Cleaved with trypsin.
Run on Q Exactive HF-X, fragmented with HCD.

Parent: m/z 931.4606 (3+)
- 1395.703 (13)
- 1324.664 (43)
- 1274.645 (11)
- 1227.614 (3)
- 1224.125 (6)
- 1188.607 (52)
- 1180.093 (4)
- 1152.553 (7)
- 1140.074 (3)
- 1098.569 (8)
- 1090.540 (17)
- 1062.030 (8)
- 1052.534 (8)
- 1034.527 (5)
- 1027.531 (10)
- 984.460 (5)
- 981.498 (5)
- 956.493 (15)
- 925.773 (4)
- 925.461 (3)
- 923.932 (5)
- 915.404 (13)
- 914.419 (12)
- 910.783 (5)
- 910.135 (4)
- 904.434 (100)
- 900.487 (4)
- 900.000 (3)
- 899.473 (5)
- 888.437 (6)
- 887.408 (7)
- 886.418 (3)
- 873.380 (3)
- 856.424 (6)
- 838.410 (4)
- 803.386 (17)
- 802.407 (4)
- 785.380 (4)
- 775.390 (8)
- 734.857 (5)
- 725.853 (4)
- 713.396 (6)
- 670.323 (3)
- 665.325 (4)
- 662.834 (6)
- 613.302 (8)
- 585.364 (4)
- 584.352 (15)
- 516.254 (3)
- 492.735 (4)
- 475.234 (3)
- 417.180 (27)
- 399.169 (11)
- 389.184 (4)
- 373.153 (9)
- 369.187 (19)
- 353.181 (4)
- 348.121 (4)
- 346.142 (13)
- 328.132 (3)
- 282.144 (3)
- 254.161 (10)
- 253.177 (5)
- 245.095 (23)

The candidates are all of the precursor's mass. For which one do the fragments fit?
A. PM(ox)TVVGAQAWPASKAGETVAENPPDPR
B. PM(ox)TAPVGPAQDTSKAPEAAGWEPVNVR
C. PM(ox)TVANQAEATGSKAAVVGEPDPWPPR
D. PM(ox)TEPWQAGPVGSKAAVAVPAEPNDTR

Option B.

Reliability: 85%
Close rivals: P(ox)MTAPVGPAQDTSKAPEAAGWEPVNVR (10%)
Peak annotations for the leading candidate:
y5 584.35
y6 713.40
y7 899.47
y8 956.49
y9 1027.53
y10 1098.57
y11 1227.61
y12 1324.66
y12^2 662.83
y13 1395.70
y20^2 1062.03
y21^2 1090.54
y22^2 1140.07
y23^2 1188.61
y24^2 1224.13
y25^2 1274.65
b2 245.10
b3 346.14
b4 417.18
b6 613.30
b7 670.32
b9 838.41
b15^2 734.86
y23-17^2 1180.09
b3-64 282.14
b3-18 328.13
b4-64 353.18
b4-18 399.17
b15-18^2 725.85
a4 389.18
p-18^3 925.46
int GWE 373.15